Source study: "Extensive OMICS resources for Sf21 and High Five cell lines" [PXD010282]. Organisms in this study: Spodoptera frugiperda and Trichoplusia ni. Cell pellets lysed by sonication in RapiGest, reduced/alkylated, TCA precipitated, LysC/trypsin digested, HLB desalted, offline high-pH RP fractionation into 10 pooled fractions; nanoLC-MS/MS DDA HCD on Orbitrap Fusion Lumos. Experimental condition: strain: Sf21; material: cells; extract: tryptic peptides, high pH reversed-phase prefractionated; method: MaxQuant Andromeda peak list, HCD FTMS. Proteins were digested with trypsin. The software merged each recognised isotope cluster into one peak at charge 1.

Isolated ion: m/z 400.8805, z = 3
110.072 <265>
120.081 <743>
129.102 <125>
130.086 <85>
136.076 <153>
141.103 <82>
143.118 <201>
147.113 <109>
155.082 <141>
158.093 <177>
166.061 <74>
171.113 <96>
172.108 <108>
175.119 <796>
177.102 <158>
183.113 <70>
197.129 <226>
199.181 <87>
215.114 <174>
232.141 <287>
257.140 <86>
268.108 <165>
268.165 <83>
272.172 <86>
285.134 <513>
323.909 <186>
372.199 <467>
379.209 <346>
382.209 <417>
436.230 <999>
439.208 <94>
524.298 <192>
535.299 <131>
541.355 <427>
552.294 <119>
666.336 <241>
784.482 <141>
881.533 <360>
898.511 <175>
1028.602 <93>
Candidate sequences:
1) FHPGLNVGFGR (confidence 0.99)
Formula: C56H81N17O13
Monoisotopic mass: 1199.6200 Da
Error: -0.3 ppm
Backbone bonds with an ion: 8 of 10
Neutral mass: 1199.620 Da
Residues whose order the peaks leave open: F1-H2, P3-G4
Fragment annotation: y(1) at 175.12; y(2) at 232.14; y(3) at 379.21; y(4) at 436.23; y(5) at 535.30; b(2) at 285.13; b(4) at 439.21; b(5) at 552.29; b(6) at 666.34; y(1)-17 at 158.09; y(2)-17 at 215.11; a(2) at 257.14; a(5) at 524.30; internal GL-28 at 143.12; internal PG at 155.08; internal GL at 171.11; internal PGL at 268.17; internal PGLN at 382.21; immonium H at 110.07; immonium F at 120.08